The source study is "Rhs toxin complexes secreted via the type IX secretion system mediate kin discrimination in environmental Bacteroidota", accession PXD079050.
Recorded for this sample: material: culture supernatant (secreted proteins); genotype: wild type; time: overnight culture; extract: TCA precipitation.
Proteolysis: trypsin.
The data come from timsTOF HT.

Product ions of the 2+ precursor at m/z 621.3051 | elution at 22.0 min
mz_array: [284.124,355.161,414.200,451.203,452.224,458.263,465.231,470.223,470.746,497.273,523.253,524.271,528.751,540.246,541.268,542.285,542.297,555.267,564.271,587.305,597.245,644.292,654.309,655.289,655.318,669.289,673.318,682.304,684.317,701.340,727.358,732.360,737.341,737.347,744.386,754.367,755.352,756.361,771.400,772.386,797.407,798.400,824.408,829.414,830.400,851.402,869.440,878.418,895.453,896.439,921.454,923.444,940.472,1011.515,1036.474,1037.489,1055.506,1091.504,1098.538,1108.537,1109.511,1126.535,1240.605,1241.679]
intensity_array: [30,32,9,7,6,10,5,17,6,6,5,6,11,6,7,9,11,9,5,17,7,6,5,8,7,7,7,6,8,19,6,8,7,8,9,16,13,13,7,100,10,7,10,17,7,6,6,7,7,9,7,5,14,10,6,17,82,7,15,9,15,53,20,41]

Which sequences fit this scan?
TEKVENAPADAP
Probability correct: 99%
Could also be: none in contention

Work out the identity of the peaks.
- 772.39: b7
- 1055.51: b10
- 1126.54: b11
- 355.16: y4-18
- 284.12: y3-18
- 701.34: b6
- 470.22: y5
- 1037.49: b10-18
- 587.31: b5
- 754.37: b7-18
- 1109.51: b11-17
- 940.47: b9
- 755.35: b7-17
- 458.26: b4
- 1011.52: y10
- 555.27: b11-17^2
- 414.20: int(VENA)
- 1108.54: b11-18
- 684.32: b6-17
- 541.27: y6
- 869.44: b8
- 470.75: b9^2
- 923.44: b9-17
- 523.25: y6-18

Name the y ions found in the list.
y5, y6 and y10.

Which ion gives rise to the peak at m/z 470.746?
Peak m/z 470.746 -> b9^2: the first 9 residues (TEKVENAPA), charge 2+.

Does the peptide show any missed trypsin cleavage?
1 found, after K3.